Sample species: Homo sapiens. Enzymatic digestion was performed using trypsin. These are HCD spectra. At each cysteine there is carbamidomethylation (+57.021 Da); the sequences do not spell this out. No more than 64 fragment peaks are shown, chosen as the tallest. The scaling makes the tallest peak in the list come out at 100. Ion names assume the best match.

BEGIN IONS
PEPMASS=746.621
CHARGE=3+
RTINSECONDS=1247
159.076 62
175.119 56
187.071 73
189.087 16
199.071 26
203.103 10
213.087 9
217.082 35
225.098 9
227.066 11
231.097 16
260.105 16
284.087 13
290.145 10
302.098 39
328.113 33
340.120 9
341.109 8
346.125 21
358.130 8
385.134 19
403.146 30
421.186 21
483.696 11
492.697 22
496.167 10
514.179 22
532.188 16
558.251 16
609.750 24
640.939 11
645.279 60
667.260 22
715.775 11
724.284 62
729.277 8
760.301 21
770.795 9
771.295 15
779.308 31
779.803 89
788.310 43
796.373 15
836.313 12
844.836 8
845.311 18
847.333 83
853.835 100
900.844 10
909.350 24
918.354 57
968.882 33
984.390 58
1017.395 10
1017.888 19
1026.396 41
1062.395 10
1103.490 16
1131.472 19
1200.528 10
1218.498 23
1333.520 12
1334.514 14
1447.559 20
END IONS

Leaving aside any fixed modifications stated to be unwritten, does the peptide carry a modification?
Modifications to report: none.

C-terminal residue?
Arginine, i.e. R.

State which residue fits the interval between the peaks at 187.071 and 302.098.
Delta = 115.027; match: aspartate (D) (residue mass 115.027).

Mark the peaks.
m/z 175.12: y1 +R
m/z 290.15: y2 +D
m/z 421.19: y3 +M
m/z 558.25: y4 +H
m/z 645.28: y5 +S
m/z 760.30: y6 +D
m/z 847.33: y7 +S
m/z 984.39: y8 +H
m/z 492.70: y8^2
m/z 1131.47: y9 +F
m/z 1218.50: y10 +S
m/z 609.75: y10^2
m/z 1333.52: y11 +D
m/z 667.26: y11^2
m/z 1447.56: y12 +N
m/z 724.28: y12^2
m/z 788.31: y13^2 +Q
m/z 853.84: y14^2 +M
m/z 918.35: y15^2 +E
m/z 968.88: y16^2 +T
m/z 1026.40: y17^2 +D
m/z 187.07: b2 +GE
m/z 302.10: b3 +D
m/z 403.15: b4 +T
m/z 532.19: b5 +E
m/z 483.70: y8-H2O^2
m/z 715.78: y12-NH3^2
m/z 779.31: y13-H2O^2
m/z 779.80: y13-NH3^2
m/z 844.84: y14-H2O^2
m/z 845.31: y14-NH3^2
m/z 1017.40: y17-H2O^2
m/z 1017.89: y17-NH3^2
m/z 284.09: b3-H2O
m/z 385.13: b4-H2O
m/z 514.18: b5-H2O
m/z 159.08: a2
m/z 189.09: int(DT-CO)
m/z 199.07: int(DT-H2O)
m/z 203.10: int(TE-CO)
m/z 213.09: int(TE-H2O)
m/z 217.08: int(DT)
m/z 225.10: int(HS)
m/z 231.10: int(TE)
m/z 260.11: int(MQ)
m/z 328.11: int(EDT-H2O)
m/z 346.13: int(EDT)
m/z 1334.51: y11+i

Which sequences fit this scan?
* GEDTEMQNDSFHSDSHMDR | secure, 99%

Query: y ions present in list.
y1, y2, y3, y4, y5, y6, y7, y8, y9, y10, y11, y12, y13, y14, y15, y16 and y17.

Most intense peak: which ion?
At m/z 853.835 the ion is y14^2, which denotes the last 14 residues (MQNDSFHSDSHMDR), charge 2+.